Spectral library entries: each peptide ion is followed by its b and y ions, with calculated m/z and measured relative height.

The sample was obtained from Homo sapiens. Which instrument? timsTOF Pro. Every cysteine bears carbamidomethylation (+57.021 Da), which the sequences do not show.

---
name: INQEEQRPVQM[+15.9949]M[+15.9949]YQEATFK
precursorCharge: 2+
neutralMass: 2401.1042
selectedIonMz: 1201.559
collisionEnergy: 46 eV
peaks:
- [356.193, 61, "b3"]
- [395.229, 96, "y3"]
- [466.266, 39, "y4"]
- [485.235, 100, "b4"]
- [742.337, 20, "b6"]

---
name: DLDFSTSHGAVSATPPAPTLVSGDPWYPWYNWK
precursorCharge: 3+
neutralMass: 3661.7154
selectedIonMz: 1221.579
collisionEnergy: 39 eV
peaks:
- [333.192, 48, "y2"]
- [447.235, 58, "y3"]
- [610.298, 47, "y4"]
- [670.317, 69, "y9(2+)"]
- [792.370, 39, "b16(2+)"]
- [796.378, 46, "y5"]
- [827.889, 48, "b17(2+)"]
- [849.391, 21, "y13(2+)"]
- [876.415, 40, "b18(2+)"]
- [893.430, 88, "y6"]
- [903.384, 22, "b8"]
- [960.406, 8, "b9"]
- [983.481, 44, "b20(2+)"]
- [1004.983, 73, "y16(2+)"]
- [1031.443, 25, "b10"]
- [1033.016, 48, "b21(2+)"]
- [1056.494, 40, "y7"]
- [1076.531, 31, "b22(2+)"]
- [1089.028, 26, "y18(2+)"]
- [1105.042, 19, "b23(2+)"]
- [1130.511, 37, "b11"]
- [1137.555, 97, "y19(2+)"]
- [1162.556, 67, "b24(2+)"]
- [1188.078, 47, "y20(2+)"]
- [1217.543, 36, "b12"]
- [1223.597, 8, "y21(2+)"]
- [1242.573, 100, "y8"]
- [1267.113, 77, "y22(2+)"]
- [1288.580, 9, "b13"]
- [1304.122, 68, "b26(2+)"]
- [1339.626, 32, "y9"]
- [1352.166, 21, "y24(2+)"]
- [1380.677, 52, "y25(2+)"]
- [1385.653, 19, "b27(2+)"]
- [1389.628, 10, "b14"]
- [1598.706, 20, "y12"]
- [1665.773, 44, "b31(2+)"]

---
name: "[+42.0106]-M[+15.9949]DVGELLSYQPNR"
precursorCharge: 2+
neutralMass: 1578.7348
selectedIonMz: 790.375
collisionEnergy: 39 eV
peaks:
- [190.053, 11, "b1"]
- [305.080, 41, "b2"]
- [386.215, 81, "y3"]
- [404.149, 100, "b3"]
- [461.170, 38, "b4"]
- [514.273, 59, "y4"]
- [590.213, 44, "b5"]
- [677.337, 47, "y5"]
- [703.297, 19, "b6"]
- [764.369, 67, "y6"]
- [816.381, 12, "b7"]
- [877.453, 47, "y7"]
- [990.537, 35, "y8"]
- [1119.579, 15, "y9"]
- [1176.601, 14, "y10"]
- [1275.669, 19, "y11"]
- [1390.696, 28, "y12"]

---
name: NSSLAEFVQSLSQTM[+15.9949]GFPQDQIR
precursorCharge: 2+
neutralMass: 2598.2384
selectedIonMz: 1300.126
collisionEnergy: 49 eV
peaks:
- [288.203, 68, "y2"]
- [402.198, 22, "b4"]
- [473.235, 42, "b5"]
- [531.289, 39, "y4"]
- [602.278, 45, "b6"]
- [659.347, 32, "y5"]
- [749.346, 39, "b7"]
- [756.400, 100, "y6"]
- [848.415, 30, "b8"]
- [903.468, 35, "y7"]
- [960.490, 44, "y8"]
- [976.473, 18, "b9"]
- [1063.505, 39, "b10"]
- [1107.525, 7, "y9"]
- [1176.589, 8, "b11"]
- [1263.622, 8, "b12"]
- [1336.631, 7, "y11"]
- [1391.680, 33, "b13"]
- [1423.663, 19, "y12"]
- [1492.728, 29, "b14"]
- [1623.780, 39, "y14"]

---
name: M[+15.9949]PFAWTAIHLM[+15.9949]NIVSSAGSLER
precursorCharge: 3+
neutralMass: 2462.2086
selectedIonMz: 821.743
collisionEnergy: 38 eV
peaks:
- [245.095, 21, "b2"]
- [392.164, 39, "b3"]
- [453.238, 58, "y9(2+)"]
- [463.201, 71, "b4"]
- [504.278, 14, "y4"]
- [536.258, 100, "b9(2+)"]
- [561.299, 22, "y5"]
- [592.800, 32, "b10(2+)"]
- [632.336, 67, "y6"]
- [649.280, 36, "b5"]
- [666.317, 15, "b11(2+)"]
- [696.861, 47, "y13(2+)"]
- [719.368, 39, "y7"]
- [723.339, 28, "b12(2+)"]
- [750.328, 19, "b6"]
- [765.391, 22, "y14(2+)"]
- [779.881, 31, "b13(2+)"]
- [806.400, 67, "y8"]
- [821.365, 22, "b7"]
- [821.933, 67, "y15(2+)"]
- [829.415, 47, "b14(2+)"]
- [857.451, 54, "y16(2+)"]
- [872.931, 21, "b15(2+)"]
- [905.469, 38, "y9"]
- [907.975, 51, "y17(2+)"]
- [916.447, 6, "b16(2+)"]
- [934.449, 37, "b8"]
- [1001.015, 41, "y18(2+)"]
- [1018.553, 31, "y10"]
- [1023.992, 32, "b19(2+)"]
- [1036.533, 53, "y19(2+)"]
- [1110.068, 89, "y20(2+)"]
- [1132.596, 24, "y11"]
- [1158.594, 48, "y21(2+)"]
- [1184.592, 13, "b10"]
- [1279.631, 13, "y12"]
- [1392.715, 13, "y13"]

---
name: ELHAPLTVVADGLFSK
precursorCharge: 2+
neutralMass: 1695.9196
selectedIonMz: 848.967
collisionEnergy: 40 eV
peaks:
- [234.145, 11, "y2"]
- [380.193, 63, "b3"]
- [381.213, 12, "y3"]
- [451.230, 100, "b4"]
- [548.283, 10, "b5"]
- [551.319, 24, "y5"]
- [661.367, 6, "b6"]
- [666.346, 8, "y6"]
- [737.383, 3, "y7"]
- [762.414, 13, "b7"]
- [836.451, 14, "y8"]
- [861.483, 15, "b8"]
- [935.520, 16, "y9"]
- [960.551, 9, "b9"]
- [1031.588, 9, "b10"]
- [1036.567, 15, "y10"]
- [1146.615, 10, "b11"]
- [1149.651, 8, "y11"]
- [1203.637, 13, "b12"]
- [1246.704, 19, "y12"]
- [1317.741, 5, "y13"]
- [1454.800, 5, "y14"]
- [1463.789, 13, "b14"]